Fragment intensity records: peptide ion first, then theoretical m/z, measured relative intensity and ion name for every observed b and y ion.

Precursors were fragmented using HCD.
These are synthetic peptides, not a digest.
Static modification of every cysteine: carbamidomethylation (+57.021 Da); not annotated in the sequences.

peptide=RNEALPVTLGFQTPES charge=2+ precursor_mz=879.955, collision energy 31
235.09 (6) y(2), 271.15 (1) b(2), 332.15 (100) y(3), 400.19 (5) b(3), 433.19 (21) y(4), 441.25 (3) b(8)++, 471.23 (10) b(4), 497.79 (1) b(9)++, 526.30 (5) b(10)++, 561.25 (2) y(5),
584.32 (60) b(5), 599.83 (1) b(11)++, 681.37 (2) b(6), 708.32 (1) y(6), 714.39 (2) b(13)++, 765.34 (1) y(7), 780.44 (18) b(7), 827.43 (2) b(15)++, 878.43 (1) y(8), 881.48 (13) b(8),
979.47 (1) y(9), 994.57 (16) b(9), 1051.59 (17) b(10), 1175.59 (3) y(11), 1198.66 (13) b(11), 1326.72 (13) b(12), 1427.76 (24) b(13)

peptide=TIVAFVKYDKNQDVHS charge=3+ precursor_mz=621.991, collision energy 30
106.05 (4) y(1), 215.14 (81) b(2), 243.11 (32) y(2), 314.21 (15) b(3), 342.18 (19) y(3), 385.24 (4) b(4), 414.20 (2) y(7)++, 457.20 (3) y(4), 532.31 (1) b(5), 553.25 (4) y(9)++,
585.26 (3) y(5), 617.30 (14) y(10)++, 666.83 (14) y(11)++, 699.31 (7) y(6), 740.36 (25) y(12)++, 761.90 (3) b(13)++, 775.88 (49) y(13)++, 825.42 (100) y(14)++, 827.40 (7) y(7), 881.96 (2) y(15)++,
942.43 (4) y(8), 1105.49 (11) y(9), 1233.59 (7) y(10)

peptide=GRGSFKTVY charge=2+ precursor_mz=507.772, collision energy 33
182.08 (25) y(1), 214.13 (4) b(2), 271.15 (1) b(3), 281.15 (23) y(2), 317.18 (10) b(6)++, 358.18 (4) b(4), 367.70 (76) b(7)++, 382.20 (1) y(3), 417.24 (43) b(8)++, 505.25 (32) b(5),
510.29 (1) y(4), 633.35 (100) b(6), 734.39 (22) b(7), 801.41 (1) y(7), 833.46 (4) b(8)

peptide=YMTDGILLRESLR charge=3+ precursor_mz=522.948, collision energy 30
175.12 (3) y(1), 295.11 (5) b(2), 375.24 (1) y(3), 387.24 (1) y(6)++, 396.16 (1) b(3), 443.78 (2) y(7)++, 500.32 (1) y(8)++, 504.28 (1) y(4), 528.83 (28) y(9)++, 586.34 (11) y(10)++,
636.87 (100) y(11)++, 702.39 (26) y(12)++, 794.38 (1) b(7)

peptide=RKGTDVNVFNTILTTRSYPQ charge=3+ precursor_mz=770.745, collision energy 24
147.08 (15) y(1), 244.13 (100) y(2), 329.19 (1) b(6)++, 386.21 (2) b(7)++, 407.19 (4) y(3), 435.74 (9) b(8)++, 483.26 (3) y(8)++, 509.28 (7) b(9)++, 558.30 (5) b(5), 566.30 (11) b(10)++,
590.32 (1) y(10)++, 616.82 (31) b(11)++, 650.33 (8) y(5), 657.37 (3) b(6), 673.36 (32) b(12)++, 729.91 (18) b(13)++, 751.37 (11) y(6), 770.41 (55) y(13)++, 771.41 (34) b(7), 780.43 (7) b(14)++,
852.42 (37) y(7), 870.48 (7) b(8), 909.01 (8) b(16)++, 952.52 (9) b(17)++, 965.51 (60) y(8), 1017.55 (6) b(9), 1034.05 (99) b(18)++, 1078.59 (13) y(9), 1082.58 (3) b(19)++, 1131.59 (2) b(10),
1179.64 (7) y(10), 1232.64 (2) b(11), 1293.68 (8) y(11), 1345.72 (1) b(12), 1440.75 (2) y(12)

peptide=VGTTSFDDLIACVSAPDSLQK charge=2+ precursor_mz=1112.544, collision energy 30
147.11 (5) y(1), 258.14 (12) b(3), 388.26 (8) y(3), 475.29 (14) y(4), 687.37 (83) y(6), 758.40 (32) y(7), 823.35 (15) b(8), 845.44 (62) y(8), 936.43 (13) b(9), 944.50 (28) y(9),
1104.54 (46) y(10), 1175.57 (100) y(11), 1288.66 (37) y(12), 1401.74 (18) y(13), 1516.77 (8) y(14), 1631.79 (11) y(15)

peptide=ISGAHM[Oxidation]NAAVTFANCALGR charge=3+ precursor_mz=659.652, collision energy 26
175.12 (8) y(1), 201.12 (11) b(2), 232.14 (26) y(2), 258.14 (2) b(3), 345.22 (12) y(3), 345.67 (9) y(6)++, 381.19 (6) y(7)++, 399.68 (15) b(8)++, 416.26 (19) y(4), 435.20 (22) b(9)++,
454.72 (15) y(8)++, 484.73 (14) b(10)++, 505.25 (18) y(9)++, 535.26 (30) b(11)++, 554.78 (2) y(10)++, 576.29 (24) y(5), 608.79 (8) b(12)++, 644.31 (14) b(13)++, 690.34 (83) y(6), 761.37 (100) y(7),
781.35 (3) b(15)++, 798.36 (12) b(8), 869.39 (58) b(9), 888.92 (5) y(17)++, 908.44 (62) y(8), 932.43 (3) y(18)++, 968.46 (38) b(10), 1009.49 (70) y(9), 1069.51 (14) b(11), 1108.56 (14) y(10),
1179.59 (3) y(11), 1287.61 (3) b(13)

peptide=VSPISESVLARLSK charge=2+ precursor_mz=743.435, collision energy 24
147.11 (5) y(1), 187.11 (2) b(2), 234.14 (2) y(2), 347.23 (1) y(3), 397.24 (1) b(4), 503.33 (1) y(4), 545.32 (2) y(10)++, 574.37 (6) y(5), 613.32 (2) b(6), 650.39 (100) y(12)++,
687.45 (7) y(6), 693.90 (15) y(13)++, 786.52 (2) y(7), 873.55 (9) y(8), 1002.59 (6) y(9), 1089.63 (13) y(10), 1139.64 (2) b(11), 1252.73 (2) b(12), 1299.76 (2) y(12)

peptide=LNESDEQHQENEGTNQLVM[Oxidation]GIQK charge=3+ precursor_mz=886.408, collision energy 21
147.11 (22) y(1), 228.13 (58) b(2), 275.17 (38) y(2), 357.18 (29) b(3), 388.26 (4) y(3), 444.21 (7) b(4), 445.28 (49) y(4), 466.77 (8) y(8)++, 523.79 (26) y(9)++, 541.23 (4) b(9)++,
559.24 (9) b(5), 574.31 (10) y(10)++, 592.31 (69) y(5), 602.82 (14) y(11)++, 605.75 (9) b(10)++, 662.77 (11) b(11)++, 667.34 (10) y(12)++, 688.28 (4) b(6), 691.38 (100) y(6), 724.36 (12) y(13)++,
727.29 (39) b(12)++, 755.81 (12) b(13)++, 804.46 (76) y(7), 806.33 (24) b(14)++, 816.34 (6) b(7), 863.35 (30) b(15)++, 921.44 (19) y(16)++, 927.38 (66) b(16)++, 932.52 (32) y(8), 953.40 (14) b(8),
983.92 (42) b(17)++, 985.47 (10) y(17)++, 1033.46 (19) b(18)++, 1046.57 (34) y(9), 1049.99 (11) y(18)++, 1081.45 (6) b(9), 1106.97 (12) b(19)++, 1107.51 (21) y(19)++, 1135.48 (5) b(20)++, 1147.61 (9) y(10),
1151.02 (33) y(20)++, 1192.03 (14) b(21)++, 1204.64 (24) y(11), 1210.50 (12) b(10), 1215.55 (38) y(21)++, 1256.06 (9) b(22)++, 1272.57 (13) y(22)++, 1324.54 (9) b(11), 1333.68 (5) y(12), 1453.58 (12) b(12),
1510.60 (6) b(13), 1611.65 (6) b(14), 1725.69 (3) b(15)

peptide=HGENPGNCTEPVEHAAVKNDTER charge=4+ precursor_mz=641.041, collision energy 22
175.12 (1) y(1), 195.09 (1) b(2), 268.12 (2) b(5)++, 296.63 (9) b(6)++, 317.64 (1) y(5)++, 324.13 (1) b(3), 353.65 (12) b(7)++, 405.21 (1) y(3), 433.66 (17) b(8)++, 438.17 (23) b(4),
484.19 (4) b(9)++, 489.25 (20) y(13)+++, 532.27 (2) y(14)+++, 535.23 (1) b(5), 548.71 (5) b(10)++, 565.95 (5) y(15)+++, 570.79 (1) y(10)++, 592.25 (11) b(6), 597.24 (1) b(11)++, 619.29 (10) y(16)+++,
634.28 (3) y(5), 635.31 (3) y(11)++, 657.31 (8) y(17)+++, 684.85 (2) y(12)++, 706.29 (12) b(7), 708.66 (10) y(19)+++, 719.65 (1) b(20)+++, 733.37 (100) y(13)++, 762.37 (1) y(6), 789.69 (1) y(21)+++,
796.35 (1) b(22)+++, 797.89 (21) y(14)++, 808.70 (1) y(22)+++, 848.42 (30) y(15)++, 866.32 (5) b(8), 900.39 (1) b(17)++, 928.43 (14) y(16)++, 967.37 (3) b(9), 985.46 (7) y(17)++, 1013.97 (1) y(18)++,
1096.41 (5) b(10)

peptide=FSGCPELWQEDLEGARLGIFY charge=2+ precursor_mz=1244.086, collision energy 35
182.08 (5) y(1), 235.11 (70) b(2), 292.13 (16) b(3), 329.15 (25) y(2), 452.16 (31) b(4), 549.21 (3) b(5), 678.26 (11) b(6), 768.44 (26) y(6), 791.34 (7) b(7), 839.48 (15) y(7),
896.50 (100) y(8), 977.42 (3) b(8), 1025.54 (34) y(9), 1105.48 (2) b(9), 1138.63 (86) y(10), 1253.65 (43) y(11), 1382.70 (42) y(12), 1510.75 (42) y(13), 1696.83 (44) y(14), 1809.92 (12) y(15),
1938.96 (2) y(16)